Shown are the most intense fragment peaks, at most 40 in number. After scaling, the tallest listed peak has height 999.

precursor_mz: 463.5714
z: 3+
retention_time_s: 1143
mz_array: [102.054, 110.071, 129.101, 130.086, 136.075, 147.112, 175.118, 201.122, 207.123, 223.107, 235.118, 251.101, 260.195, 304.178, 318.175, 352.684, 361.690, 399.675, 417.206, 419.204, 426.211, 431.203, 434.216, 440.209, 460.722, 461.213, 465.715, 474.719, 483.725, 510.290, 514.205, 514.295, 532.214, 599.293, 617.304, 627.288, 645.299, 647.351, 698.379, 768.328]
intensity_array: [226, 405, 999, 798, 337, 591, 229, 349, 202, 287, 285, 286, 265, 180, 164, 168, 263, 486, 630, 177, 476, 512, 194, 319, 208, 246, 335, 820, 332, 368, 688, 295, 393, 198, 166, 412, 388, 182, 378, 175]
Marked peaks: 147.112 -> y(1), 260.195 -> y(2), 510.290 -> y(4), 647.351 -> y(5), 532.214 -> b(4), 645.299 -> b(5), 440.209 -> b(7) 2+, 483.725 -> b(8) 2+, 129.101 -> y(1)-H2O, 130.086 -> y(1)-NH3, 514.205 -> b(4)-H2O, 627.288 -> b(5)-H2O, 431.203 -> b(7)-H2O 2+, 474.719 -> b(8)-H2O 2+, 102.054 -> a(1), 617.304 -> a(5), 207.123 -> internal PH-CO, 223.107 -> internal SY-CO, 235.118 -> internal PH, 251.101 -> internal SY, 110.071 -> imm. H, 136.075 -> imm. Y
First choice: EDMRIPHSYLK 98%
Modifications: none | Chemical formula: C61H97N17O18S | Theoretical neutral mass: 1387.6918 Da | Mass error: +0.4 ppm | Share of listed intensity explained: 64% | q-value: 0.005 | Species: Phaeodactylum tricornutum | Measured neutral mass: 1387.692 Da | Cleavage: one end was not made by the enzyme | Order taken from the database: E1-R4

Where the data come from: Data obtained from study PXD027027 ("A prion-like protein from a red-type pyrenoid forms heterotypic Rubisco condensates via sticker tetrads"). The sample originates from Phaeodactylum tricornutum CCAP 1055/1. Co-immunoprecipitation of Rubisco from the diatom Phaeodactylum tricornutum was used to identify Rubisco-interacting proteins that could scaffold the pyrenoid, leading to the linker protein PYCO1. Pull-downs with an anti-Rubisco large subunit antibody were done with or without prior in vivo crosslinking with DSP to capture transient interactions. The sample: strain: CCAP 1055/1; material: cells, soluble lysate fraction; extract: anti-Rubisco co-immunoprecipitation; treatment: DSP crosslinking. Enzymatic digestion was performed using trypsin. The measurements used Q Exactive as the mass spectrometer and HCD for fragmentation.